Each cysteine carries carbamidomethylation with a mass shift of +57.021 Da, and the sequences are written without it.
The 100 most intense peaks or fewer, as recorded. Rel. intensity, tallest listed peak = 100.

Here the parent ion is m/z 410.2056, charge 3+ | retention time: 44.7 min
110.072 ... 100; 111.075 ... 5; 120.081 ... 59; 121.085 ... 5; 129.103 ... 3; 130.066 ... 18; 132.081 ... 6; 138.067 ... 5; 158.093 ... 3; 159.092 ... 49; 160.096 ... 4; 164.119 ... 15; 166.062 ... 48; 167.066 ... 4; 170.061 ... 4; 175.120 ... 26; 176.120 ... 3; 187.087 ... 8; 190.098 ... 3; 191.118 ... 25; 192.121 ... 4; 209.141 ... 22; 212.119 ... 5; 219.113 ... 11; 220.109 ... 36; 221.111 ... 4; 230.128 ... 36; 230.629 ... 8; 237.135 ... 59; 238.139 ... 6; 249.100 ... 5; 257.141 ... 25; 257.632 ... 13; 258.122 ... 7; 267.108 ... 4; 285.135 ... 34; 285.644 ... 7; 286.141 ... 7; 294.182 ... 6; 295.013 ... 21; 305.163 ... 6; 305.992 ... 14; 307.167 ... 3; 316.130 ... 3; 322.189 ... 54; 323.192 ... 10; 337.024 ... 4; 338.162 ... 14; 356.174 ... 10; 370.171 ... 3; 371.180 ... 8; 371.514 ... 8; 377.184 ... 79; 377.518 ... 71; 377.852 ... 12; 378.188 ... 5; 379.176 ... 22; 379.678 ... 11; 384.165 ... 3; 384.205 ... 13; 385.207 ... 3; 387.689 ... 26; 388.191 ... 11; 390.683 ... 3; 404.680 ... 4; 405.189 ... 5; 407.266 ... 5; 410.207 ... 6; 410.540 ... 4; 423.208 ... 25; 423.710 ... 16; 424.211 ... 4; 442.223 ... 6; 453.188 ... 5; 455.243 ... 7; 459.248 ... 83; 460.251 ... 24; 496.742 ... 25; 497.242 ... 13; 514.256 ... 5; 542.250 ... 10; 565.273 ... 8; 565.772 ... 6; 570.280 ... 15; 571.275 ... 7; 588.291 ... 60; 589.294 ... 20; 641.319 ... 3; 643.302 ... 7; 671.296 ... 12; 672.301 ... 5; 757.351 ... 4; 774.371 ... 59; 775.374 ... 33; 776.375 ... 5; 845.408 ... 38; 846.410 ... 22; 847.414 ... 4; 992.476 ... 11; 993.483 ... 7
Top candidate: VHFAWEHFR (high)
Calculated monoisotopic mass: 1227.5938 Da; Cleavages seen: 8 of 8; Source protein: Opioid growth factor receptor (OGFR, Q9NZT2); Taxon: Homo sapiens; Neutral mass: 1227.595 Da
Peak assignments:
  110.072 imm. H
  459.248 y3
  377.184 y8+++
  377.518 y8+++ M+1
  588.291 y4
  774.371 y5
  237.135 b2
  120.081 imm. F
  322.189 y2
  159.092 imm. W
  845.408 y6
  230.128 y3++
  285.135 HF internal
  775.374 y5 M+1
  175.120 y1
  387.689 y5++
  496.742 y7++
  423.208 y6++
  191.118 FA-CO internal
  257.141 HF-CO internal
  460.251 y3 M+1
  846.410 y6 M+1
  379.176 y5-NH3++
  209.141 a2
  589.294 y4 M+1
  423.710 y6++ M+1
  570.280 y4-H2O
  497.242 y7++ M+1
  384.205 b3
  377.852 y8+++ M+2
  379.678 y5-NH3++ M+1
  219.113 FA internal
  388.191 y5++ M+1
  992.476 y7
  323.192 y2 M+1
  356.174 HFA internal
  542.250 HFAW internal
  230.629 y3++ M+1
  565.273 y8++
  455.243 b4
  993.483 y7 M+1
  285.644 y4-H2O++
  286.141 HF internal M+1
  565.772 y8++ M+1
  238.139 b2 M+1
  410.207 precursor+++
  442.223 y3-NH3
  305.163 y2-NH3
  249.100 EH-H2O internal
  121.085 imm. F M+1
  776.375 y5 M+2
  378.188 y8+++ M+3
  111.075 imm. H M+1
  453.188 WEH internal
  160.096 imm. W M+1
  410.540 precursor+++ M+1
  267.108 EH internal
  424.211 y6++ M+2
  757.351 y5-NH3
  192.121 FA-CO internal M+1
  847.414 y6 M+2
  316.130 WE internal
  641.319 b5
  385.207 b3 M+1
  158.093 y1-NH3

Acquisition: organism=Homo sapiens. The peptide ions were fragmented by HCD.